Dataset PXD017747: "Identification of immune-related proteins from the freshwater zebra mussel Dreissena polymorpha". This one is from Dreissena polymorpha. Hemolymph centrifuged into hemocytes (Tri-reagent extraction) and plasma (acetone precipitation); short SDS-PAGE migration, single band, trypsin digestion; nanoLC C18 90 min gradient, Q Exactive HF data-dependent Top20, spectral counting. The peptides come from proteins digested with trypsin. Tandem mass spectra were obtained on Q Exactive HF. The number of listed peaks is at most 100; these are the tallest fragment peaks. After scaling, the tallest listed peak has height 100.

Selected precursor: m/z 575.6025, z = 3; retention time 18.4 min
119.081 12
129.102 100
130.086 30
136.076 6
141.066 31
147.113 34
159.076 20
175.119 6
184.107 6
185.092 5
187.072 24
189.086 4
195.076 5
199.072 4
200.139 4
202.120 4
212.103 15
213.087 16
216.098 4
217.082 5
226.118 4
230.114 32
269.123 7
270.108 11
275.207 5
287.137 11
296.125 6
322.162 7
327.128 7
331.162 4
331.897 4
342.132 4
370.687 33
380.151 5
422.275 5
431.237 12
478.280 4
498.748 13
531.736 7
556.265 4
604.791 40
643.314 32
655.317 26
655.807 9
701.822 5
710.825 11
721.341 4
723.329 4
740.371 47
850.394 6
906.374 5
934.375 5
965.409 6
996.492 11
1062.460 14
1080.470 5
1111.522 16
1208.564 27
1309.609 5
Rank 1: ADTQTPDEC(+57.02)REFKK (99%)
PTMs: carbamidomethylation on C9
Formula: C71H113N21O27S
Monoisotopic mass: 1723.7835 Da
Precursor error: +1.2 ppm
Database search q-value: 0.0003
Source protein: Septin-7 (DPMN_193082, A0A9D3Y618)
Protein positions: 258-271
Order taken from the database: A1-D2, T3-Q4, E8-E11
Assigned peaks:
m/z 147.113: y1
m/z 275.207: y2
m/z 422.275: y3
m/z 996.492: y7
m/z 498.748: y7++
m/z 1111.522: y8
m/z 556.265: y8++
m/z 1208.564: y9
m/z 604.791: y9++
m/z 1309.609: y10
m/z 655.317: y10++
m/z 187.072: b2
m/z 129.102: y1-H2O
m/z 130.086: y1-NH3
m/z 710.825: y11-NH3++
m/z 270.108: b3-H2O
m/z 159.076: a2
m/z 331.162: internal-TQT
m/z 342.132: internal-PDE